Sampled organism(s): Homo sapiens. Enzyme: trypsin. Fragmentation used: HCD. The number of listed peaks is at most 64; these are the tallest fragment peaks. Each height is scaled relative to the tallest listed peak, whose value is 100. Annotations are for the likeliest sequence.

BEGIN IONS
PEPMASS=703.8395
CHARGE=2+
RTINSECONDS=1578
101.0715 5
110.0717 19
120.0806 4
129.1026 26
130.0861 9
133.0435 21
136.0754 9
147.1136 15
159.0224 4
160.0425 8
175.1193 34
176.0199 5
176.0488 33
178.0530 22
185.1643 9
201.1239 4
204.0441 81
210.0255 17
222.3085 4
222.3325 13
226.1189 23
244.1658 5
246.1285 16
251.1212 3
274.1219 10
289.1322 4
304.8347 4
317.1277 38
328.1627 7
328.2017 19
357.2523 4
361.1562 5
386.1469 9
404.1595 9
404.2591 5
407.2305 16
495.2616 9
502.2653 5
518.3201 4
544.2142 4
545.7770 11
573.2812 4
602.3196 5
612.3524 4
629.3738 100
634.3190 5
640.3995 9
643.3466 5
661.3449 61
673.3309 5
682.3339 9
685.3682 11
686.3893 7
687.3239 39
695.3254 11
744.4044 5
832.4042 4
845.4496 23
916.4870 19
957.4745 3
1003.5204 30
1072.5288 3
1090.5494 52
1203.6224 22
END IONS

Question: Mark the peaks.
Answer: Imm-Q (101.0715); Imm-C(cam) (133.0435); y1 (175.1193); a1 (176.0488); internal-LS (201.1239); b1 (204.0441); internal-PQ (226.1189); a2 (289.1322); b2 (317.1277); b3-18 (386.1469); b3 (404.1595); y3 (404.2591); y9(2+) (502.2653); b5-18 (544.2142); y10(2+) (545.7770); y11(2+) (602.3196); y5-17 (612.3524); y5 (629.3738); parent-17(2+) (695.3254); y6 (744.4044); y7 (845.4496); y8 (916.4870); y9 (1003.5204); y10-18 (1072.5288); y10 (1090.5494); y11 (1203.6224)

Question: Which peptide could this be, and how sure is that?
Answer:
1) [Carbamyl]-C[Carbamidomethyl]LSSATDPQTKR: 0.99

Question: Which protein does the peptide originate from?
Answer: Protein transport protein Sec31A (SEC31A, O94979), residues 1130 to 1141.

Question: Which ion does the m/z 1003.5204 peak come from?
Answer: m/z 1003.5204: y9, the last 9 residues (SATDPQTKR), charge 1+.